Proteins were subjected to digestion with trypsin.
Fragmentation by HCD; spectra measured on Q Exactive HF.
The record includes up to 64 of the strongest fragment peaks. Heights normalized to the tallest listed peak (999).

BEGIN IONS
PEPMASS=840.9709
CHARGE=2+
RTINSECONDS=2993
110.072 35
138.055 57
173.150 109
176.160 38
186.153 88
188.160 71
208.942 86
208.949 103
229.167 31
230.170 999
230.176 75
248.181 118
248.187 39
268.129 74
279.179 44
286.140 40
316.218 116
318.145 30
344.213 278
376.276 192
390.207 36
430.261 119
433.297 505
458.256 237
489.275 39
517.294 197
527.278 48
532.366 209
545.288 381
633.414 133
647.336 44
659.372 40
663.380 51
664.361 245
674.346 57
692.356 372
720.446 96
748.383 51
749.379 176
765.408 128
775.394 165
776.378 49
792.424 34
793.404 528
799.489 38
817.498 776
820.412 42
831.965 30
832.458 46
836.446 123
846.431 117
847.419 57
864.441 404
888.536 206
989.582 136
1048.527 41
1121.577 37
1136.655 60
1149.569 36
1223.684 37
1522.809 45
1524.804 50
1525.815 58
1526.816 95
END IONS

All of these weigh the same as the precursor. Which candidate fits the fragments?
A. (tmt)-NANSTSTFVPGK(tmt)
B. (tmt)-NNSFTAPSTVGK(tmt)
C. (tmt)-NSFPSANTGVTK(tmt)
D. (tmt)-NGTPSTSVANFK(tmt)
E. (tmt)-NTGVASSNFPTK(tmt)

Chosen: B ((tmt)-NNSFTAPSTVGK(tmt)). b and y ions that find a matching peak: 3 for A, 18 for B, 4 for C, 2 for D and 2 for E.

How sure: almost certain, 99%
Fragment ions: 230.17 is intact tag, 817.50 is y6+, 793.40 is b5+, 433.30 is y2+, 864.44 is b6+, 545.29 is b3+, 692.36 is b4+, 344.21 is b1+, 664.36 is a4+, 458.26 is b2+, 532.37 is y3+, 888.54 is y7+, 517.29 is a3+, 376.28 is y1+, 775.39 is b5-H2O+, 989.58 is y8+, 633.41 is y4+, 765.41 is a5+, 836.45 is a6+, 430.26 is a2+, 846.43 is b6-H2O+, 316.22 is a1+, 720.45 is y5+, 268.13 is int. PST-H2O, 1136.66 is y9+, 847.42 is b6-NH3+, 674.35 is b4-H2O+, 776.38 is b5-NH3+, 527.28 is b3-H2O+, 832.46 is parent-NH3++, 1048.53 is b8+, 286.14 is int. PST, 799.49 is y6-H2O+, 1223.68 is y10+, 1121.58 is a9+, 1149.57 is b9+, 831.97 is parent-H2O++